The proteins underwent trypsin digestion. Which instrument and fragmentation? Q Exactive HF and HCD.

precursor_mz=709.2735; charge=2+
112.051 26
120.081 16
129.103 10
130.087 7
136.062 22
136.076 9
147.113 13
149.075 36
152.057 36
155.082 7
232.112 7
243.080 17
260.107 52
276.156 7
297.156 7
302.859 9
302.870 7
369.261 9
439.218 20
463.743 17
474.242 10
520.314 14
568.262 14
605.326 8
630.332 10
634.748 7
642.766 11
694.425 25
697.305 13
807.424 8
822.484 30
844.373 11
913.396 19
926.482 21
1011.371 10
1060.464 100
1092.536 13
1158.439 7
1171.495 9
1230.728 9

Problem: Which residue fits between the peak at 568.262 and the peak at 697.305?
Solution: Difference 129.043, in line with glutamate (E) (residue mass 129.043).

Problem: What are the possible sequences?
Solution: MQFS[Phospho]FEEYEK
Match confidence: high, 99%

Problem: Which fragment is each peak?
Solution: imm. F at 120.081, y1-H2O at 129.103, y1-NH3 at 130.087, imm. Y at 136.076, y1 at 147.113, a2 at 232.112, b2-NH3 at 243.080, b2 at 260.107, y2 at 276.156, y3 at 439.218, y4 at 568.262, y9-H2O++ at 634.748, y5 at 697.305, y6 at 844.373, y7-H3PO4 at 913.396, y7 at 1011.371, y8-H3PO4 at 1060.464, y8 at 1158.439

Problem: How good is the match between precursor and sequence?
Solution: The error is +1.1 ppm relative to the theoretical m/z of 709.2727.

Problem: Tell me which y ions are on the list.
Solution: y1, y2, y3, y4, y5, y6, y7 and y8.

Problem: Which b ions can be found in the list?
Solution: b2.

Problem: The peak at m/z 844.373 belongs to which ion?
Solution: m/z 844.373 is assigned as y6, that is, the last 6 residues (FEEYEK), charge 1+.